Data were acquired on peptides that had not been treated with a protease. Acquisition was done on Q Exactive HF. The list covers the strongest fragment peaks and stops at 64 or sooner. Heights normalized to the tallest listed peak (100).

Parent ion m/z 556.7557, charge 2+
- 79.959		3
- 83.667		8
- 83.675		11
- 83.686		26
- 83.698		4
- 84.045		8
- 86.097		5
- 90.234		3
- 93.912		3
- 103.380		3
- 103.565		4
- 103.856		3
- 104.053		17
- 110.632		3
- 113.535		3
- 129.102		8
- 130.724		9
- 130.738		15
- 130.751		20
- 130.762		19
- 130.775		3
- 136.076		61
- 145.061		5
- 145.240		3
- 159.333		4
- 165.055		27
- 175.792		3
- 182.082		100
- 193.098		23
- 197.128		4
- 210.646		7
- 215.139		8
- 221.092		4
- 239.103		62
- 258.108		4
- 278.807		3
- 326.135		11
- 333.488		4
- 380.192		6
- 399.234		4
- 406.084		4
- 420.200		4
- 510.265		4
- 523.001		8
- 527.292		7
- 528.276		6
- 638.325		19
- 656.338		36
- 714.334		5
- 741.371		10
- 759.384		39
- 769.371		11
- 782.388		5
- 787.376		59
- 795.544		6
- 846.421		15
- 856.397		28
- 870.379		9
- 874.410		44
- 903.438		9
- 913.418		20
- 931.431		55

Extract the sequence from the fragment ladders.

A precursor at m/z 556.7557 with charge 2+ means a neutral mass of 1111.497 Da.

Starting from water plus a proton (19.018), the y series reads from the C-terminus:
y1 182.082: +163.064 = Y
y2 239.103: +57.021 = G
y3 326.135: +87.032 = S
y(n) 870.379: +544.244 = a gap that this step does not resolve
Difference between MH+ and the last y ion: 242.13 = perhaps E + L/I, or K + N (order unknown)

b series (read from the N-terminus; start 1.007, a proton):
b(n) 399.234: +398.227 = a gap that this step does not resolve
b(n) 528.276: +129.042 = E
b(n) 656.338: +128.062 = Q
b(n) 787.376: +131.038 = M
b(n) 874.410: +87.034 = S
b(n) 931.431: +57.021 = G
The last b ion falls 163.06 short of MH+ minus water, which corresponds to Y

The complement of y 870.379 lies 156.10 from b 399.234: R

Result: [242.13 Da]REQMSGY, incomplete where a mass is shown.

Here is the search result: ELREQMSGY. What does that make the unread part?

The gap of 242.13 is EL, calculated 242.127.
Total: 1111.497 Da calculated, 1111.497 Da from the precursor.

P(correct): 99%
Marked peaks: 84.045 is imm E-H2O | 86.097 is imm L/I | 104.053 is imm M | 136.076 is imm Y | 145.061 is internal SG | 182.082 is y1 | 215.139 is a2 | 221.092 is y2-H2O | 239.103 is y2 | 258.108 is internal EQ | 326.135 is y3 | 399.234 is b3 | 510.265 is b4-H2O | 527.292 is internal LREQ | 528.276 is b4 | 638.325 is b5-H2O | 656.338 is b5 | 759.384 is a6 | 769.371 is b6-H2O | 787.376 is b6 | 856.397 is b7-H2O | 870.379 is y7 | 874.410 is b7 | 903.438 is a8 | 913.418 is b8-H2O | 931.431 is b8